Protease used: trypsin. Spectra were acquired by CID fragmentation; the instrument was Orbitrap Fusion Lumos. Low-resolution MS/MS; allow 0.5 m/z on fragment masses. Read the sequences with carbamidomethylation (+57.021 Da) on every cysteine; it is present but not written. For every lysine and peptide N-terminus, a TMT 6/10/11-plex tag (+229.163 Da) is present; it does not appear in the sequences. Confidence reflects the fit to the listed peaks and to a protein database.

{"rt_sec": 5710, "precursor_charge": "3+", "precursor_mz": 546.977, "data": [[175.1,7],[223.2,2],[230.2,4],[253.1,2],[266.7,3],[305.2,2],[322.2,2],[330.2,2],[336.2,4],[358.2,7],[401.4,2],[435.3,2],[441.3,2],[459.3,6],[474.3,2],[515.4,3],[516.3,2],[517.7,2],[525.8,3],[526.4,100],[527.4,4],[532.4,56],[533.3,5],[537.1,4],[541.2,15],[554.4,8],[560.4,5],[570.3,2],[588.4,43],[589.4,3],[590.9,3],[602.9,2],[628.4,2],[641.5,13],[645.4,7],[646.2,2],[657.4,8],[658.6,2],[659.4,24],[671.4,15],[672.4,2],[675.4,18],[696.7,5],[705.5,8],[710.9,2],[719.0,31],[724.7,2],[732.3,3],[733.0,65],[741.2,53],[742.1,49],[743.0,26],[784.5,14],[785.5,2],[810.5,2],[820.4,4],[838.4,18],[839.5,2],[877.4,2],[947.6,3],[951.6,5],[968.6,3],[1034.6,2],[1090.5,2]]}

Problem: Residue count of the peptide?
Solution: 11 amino acid residues.

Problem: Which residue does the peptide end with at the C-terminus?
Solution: Arginine, written R.

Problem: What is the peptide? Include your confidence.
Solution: QTESYLRPLFR
Probability correct: 99%

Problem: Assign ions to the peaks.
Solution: {"175.1": "y1", "322.2": "y2", "435.3": "y3", "532.4": "y4", "266.7": "y4^2", "401.4": "y6^2", "526.4": "y8^2", "590.9": "y9^2", "641.5": "y10^2", "358.2": "b1", "459.3": "b2", "588.4": "b3", "675.4": "b4", "838.4": "b5", "951.6": "b6", "554.4": "b7^2", "659.4": "b9^2", "733.0": "b10^2", "305.2": "y2-NH3", "515.4": "y4-NH3", "671.4": "y5-NH3", "784.5": "y6-NH3", "947.6": "y7-NH3", "1034.6": "y8-NH3", "441.3": "b2-H2O", "570.3": "b3-H2O", "657.4": "b4-H2O", "820.4": "b5-H2O", "560.4": "a3", "541.2": "precursor-H2O^3", "533.3": "y4 M+1", "589.4": "b3 M+1", "672.4": "y5-NH3 M+1", "785.5": "y6-NH3 M+1", "839.5": "b5 M+1"}

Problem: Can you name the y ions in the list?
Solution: y1, y2, y3, y4, y6, y8, y9 and y10.